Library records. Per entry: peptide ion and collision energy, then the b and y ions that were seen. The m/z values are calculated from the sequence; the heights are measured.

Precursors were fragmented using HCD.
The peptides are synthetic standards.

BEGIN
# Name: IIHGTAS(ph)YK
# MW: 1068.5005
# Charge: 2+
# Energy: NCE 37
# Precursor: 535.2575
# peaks
147.113/100 <y1>
227.175/21 <b2>
310.176/29 <y2>
364.234/62 <b3>
421.256/12 <b4>
462.205/19 <b8++>
593.341/7 <b6>
706.281/9 <y6>
END

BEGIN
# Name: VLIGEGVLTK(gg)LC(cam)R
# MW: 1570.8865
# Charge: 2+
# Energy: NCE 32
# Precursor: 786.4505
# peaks
175.119/20 <y1>
213.160/100 <b2>
326.244/8 <b3>
335.150/15 <y2>
448.234/18 <y3>
569.329/13 <b6>
623.832/7 <y10++>
690.372/19 <y4>
791.419/46 <y5>
904.503/73 <y6>
1003.572/19 <y7>
1060.593/38 <y8>
1189.636/11 <y9>
1246.657/40 <y10>
1359.741/13 <y11>
END

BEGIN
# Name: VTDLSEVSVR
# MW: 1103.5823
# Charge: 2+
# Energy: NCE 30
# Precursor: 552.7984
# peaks
201.123/69 <b2>
316.150/32 <b3>
361.219/4 <y3>
429.234/7 <b4>
460.288/4 <y4>
503.264/1 <y9++>
516.266/9 <b5>
589.330/3 <y5>
676.362/6 <y6>
789.446/2 <y7>
1005.521/100 <y9>
END